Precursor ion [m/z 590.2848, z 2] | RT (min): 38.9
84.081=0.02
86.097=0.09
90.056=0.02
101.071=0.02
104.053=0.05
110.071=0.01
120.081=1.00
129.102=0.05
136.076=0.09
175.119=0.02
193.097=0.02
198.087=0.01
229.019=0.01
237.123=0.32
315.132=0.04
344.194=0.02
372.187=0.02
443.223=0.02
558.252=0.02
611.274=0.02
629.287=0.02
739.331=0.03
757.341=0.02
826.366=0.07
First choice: SGVGAADAGASVFA (confidence 99%)
PTMs: none
Formula: C50H78N14O19
Calculated mass: 1178.5568 Da
Error: -1.5 ppm
Matched intensity: 80%
Backbone bonds with an ion: 7 of 13
Species: Caulobacter vibrioides
Order not shown by the fragments: S1-A5, G9-A10, S11-V12
Matched peaks:
90.056 y1
120.081 imm. F
237.123 y2
315.132 GAAD internal
344.194 a5
372.187 b5
443.223 b6
558.252 b7
611.274 b8-H2O
629.287 b8
739.331 b10-H2O
757.341 b10
826.366 b11-H2O

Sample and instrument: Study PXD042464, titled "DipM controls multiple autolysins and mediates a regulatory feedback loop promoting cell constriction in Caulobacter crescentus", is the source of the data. Sample species: Caulobacter vibrioides. The sample: strain: NA1000 derivative; material: cells; extract: anti-FLAG co-immunoprecipitation after formaldehyde crosslinking. Enzyme: trypsin. These are HCD spectra acquired on Q Exactive Plus.